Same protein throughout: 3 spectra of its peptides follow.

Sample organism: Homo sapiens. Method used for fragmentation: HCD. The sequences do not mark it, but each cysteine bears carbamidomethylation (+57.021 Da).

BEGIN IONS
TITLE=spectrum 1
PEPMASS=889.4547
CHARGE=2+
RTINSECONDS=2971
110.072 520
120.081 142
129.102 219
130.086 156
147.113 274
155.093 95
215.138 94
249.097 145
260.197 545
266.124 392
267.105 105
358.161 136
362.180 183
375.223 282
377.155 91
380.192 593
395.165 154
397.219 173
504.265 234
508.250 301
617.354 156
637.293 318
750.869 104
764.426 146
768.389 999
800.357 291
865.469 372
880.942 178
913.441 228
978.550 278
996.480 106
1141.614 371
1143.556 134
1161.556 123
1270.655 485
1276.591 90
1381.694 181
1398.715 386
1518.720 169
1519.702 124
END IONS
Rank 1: LEHQEYITFLEDLK (0.99)
Explained peaks:
ion	m/z
imm. H	110.072
imm. F	120.081
y1-H2O+	129.102
y1-NH3+	130.086
y1+	147.113
a2+	215.138
y2+	260.197
int HQ	266.124
int LED	358.161
b3-H2O+	362.180
y3+	375.223
int EHQ-H2O	377.155
b3+	380.192
int EHQ	395.165
y4+	504.265
b4+	508.250
y5+	617.354
b5+	637.293
y12++	768.389
b6+	800.357
y7+	865.469
p-NH3++	880.942
b7+	913.441
y8+	978.550
b8-H2O+	996.480
y9+	1141.614
b9-H2O+	1143.556
b9+	1161.556
y10+	1270.655
y11-NH3+	1381.694
y11+	1398.715
b12+	1518.720

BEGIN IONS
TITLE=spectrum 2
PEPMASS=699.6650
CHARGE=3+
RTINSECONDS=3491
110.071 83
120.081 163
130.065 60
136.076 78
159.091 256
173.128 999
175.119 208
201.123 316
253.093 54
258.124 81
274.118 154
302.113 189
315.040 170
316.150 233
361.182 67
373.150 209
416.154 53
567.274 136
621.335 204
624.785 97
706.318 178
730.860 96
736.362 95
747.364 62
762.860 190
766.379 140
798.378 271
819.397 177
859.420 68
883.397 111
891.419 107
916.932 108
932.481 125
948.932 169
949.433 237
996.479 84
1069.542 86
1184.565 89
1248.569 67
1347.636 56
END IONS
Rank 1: SLDWALYDHLM(ox)DFLADR (0.99)
Explained peaks:
ion	m/z
imm. H	110.071
imm. F	120.081
imm. Y	136.076
imm. W	159.091
a2+	173.128
y1+	175.119
b2+	201.123
int DH	253.093
int WA	258.124
int DW-CO	274.118
int DW	302.113
b3+	316.150
y3+	361.182
int DWA	373.150
int YDH	416.154
y9++	567.274
y5+	621.335
y10++	624.785
y11++	706.318
y12-CH4SO++	730.860
y6+	736.362
y12++	762.860
y13-CH4SO++	766.379
y13++	798.378
y7-CH4SO+	819.397
y14-CH4SO++	859.420
y7+	883.397
y14++	891.419
y15-CH4SO++	916.932
y8-CH4SO+	932.481
y15++	948.932
y15++ isotope	949.433
y8+	996.479
y9-CH4SO+	1069.542
y10-CH4SO+	1184.565
y10+	1248.569
y11-CH4SO+	1347.636

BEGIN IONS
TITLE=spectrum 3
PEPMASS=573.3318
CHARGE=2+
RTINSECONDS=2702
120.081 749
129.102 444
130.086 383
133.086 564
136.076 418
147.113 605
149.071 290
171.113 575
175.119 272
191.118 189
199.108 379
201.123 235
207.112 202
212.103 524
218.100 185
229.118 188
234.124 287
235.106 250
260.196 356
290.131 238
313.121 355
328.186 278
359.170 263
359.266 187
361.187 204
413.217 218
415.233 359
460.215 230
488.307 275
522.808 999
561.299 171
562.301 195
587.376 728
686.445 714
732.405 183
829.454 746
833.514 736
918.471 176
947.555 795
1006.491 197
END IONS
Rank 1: TPNFVVEVIK (0.99)
Explained peaks:
ion	m/z
imm. F	120.081
y1-H2O+	129.102
y1-NH3+	130.086
y1+	147.113
a2+	171.113
b2+	199.108
int VE-CO	201.123
int PN	212.103
int VE	229.118
y2+	260.196
int VVE	328.186
int PNF	359.170
y3+	359.266
int NFV	361.187
b4+	460.215
y4+	488.307
y9++	522.808
y5+	587.376
y6+	686.445
y7+	833.514
y8+	947.555

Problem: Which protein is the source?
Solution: Complement component 1 Q subcomponent-binding protein, mitochondrial (C1QBP, Q07021).

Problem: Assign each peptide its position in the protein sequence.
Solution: TPNFVVEVIK (165-174), SLDWALYDHLMDFLADR (230-246), LEHQEYITFLEDLK (263-276).

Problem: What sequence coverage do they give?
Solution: Covered residues: 41/282 (15%).